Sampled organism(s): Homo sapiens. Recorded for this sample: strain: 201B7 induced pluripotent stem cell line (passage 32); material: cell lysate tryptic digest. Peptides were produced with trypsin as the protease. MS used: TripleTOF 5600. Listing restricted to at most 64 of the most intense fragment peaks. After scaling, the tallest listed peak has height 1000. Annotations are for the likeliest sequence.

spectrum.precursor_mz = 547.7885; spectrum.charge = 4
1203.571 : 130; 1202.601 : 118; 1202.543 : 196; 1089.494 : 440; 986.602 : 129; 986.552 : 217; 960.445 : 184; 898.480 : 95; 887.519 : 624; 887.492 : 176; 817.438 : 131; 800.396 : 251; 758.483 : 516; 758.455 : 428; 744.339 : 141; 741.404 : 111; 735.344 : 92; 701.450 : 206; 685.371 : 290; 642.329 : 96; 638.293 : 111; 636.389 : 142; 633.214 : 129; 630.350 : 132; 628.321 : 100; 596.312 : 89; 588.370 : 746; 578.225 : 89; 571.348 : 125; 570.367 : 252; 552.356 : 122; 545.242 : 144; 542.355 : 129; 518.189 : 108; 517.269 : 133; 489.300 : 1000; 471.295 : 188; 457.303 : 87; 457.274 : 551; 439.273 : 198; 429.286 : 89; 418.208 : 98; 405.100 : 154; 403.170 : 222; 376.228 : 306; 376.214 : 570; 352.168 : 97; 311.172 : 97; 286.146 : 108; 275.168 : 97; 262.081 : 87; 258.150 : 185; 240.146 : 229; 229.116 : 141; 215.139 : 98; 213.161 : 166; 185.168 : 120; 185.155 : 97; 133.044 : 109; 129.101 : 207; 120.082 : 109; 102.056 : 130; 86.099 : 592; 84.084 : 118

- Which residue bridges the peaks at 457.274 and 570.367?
  Delta = 113.093; match: leucine or isoleucine (L/I) (residue mass 113.084).

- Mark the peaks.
  imm(L/I) = 86.099, imm(E) = 102.056, y1-18 = 129.101, int. LV = 213.161, int. TI = 215.139, int. ID = 229.116, y2 = 275.168, y3 = 376.214, b5-18 = 439.273, b5 = 457.274, y4-18 = 471.295, y4 = 489.300, int. DC[+57.0215]EL = 518.189, b10^2+ = 545.242, b6-18 = 552.356, b6 = 570.367, y5-17 = 571.348, y5 = 588.370, b12-18^2+ = 642.329, y6 = 701.450, b14-18^2+ = 735.344, y7 = 758.483, y8 = 887.519, b9 = 960.445, y9 = 986.602, b10 = 1089.494

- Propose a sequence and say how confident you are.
  1. KLGGTIDDC[+57.0215]ELVEGLVLTQK: 0.99

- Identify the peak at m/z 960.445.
  The ion b9 accounts for m/z 960.445: the first 9 residues (KLGGTIDDC), charge 1+.

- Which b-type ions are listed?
  b5, b6, b9 and b10.

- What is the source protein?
  T-complex protein 1 subunit delta (CCT4, P50991), residues 213 to 232.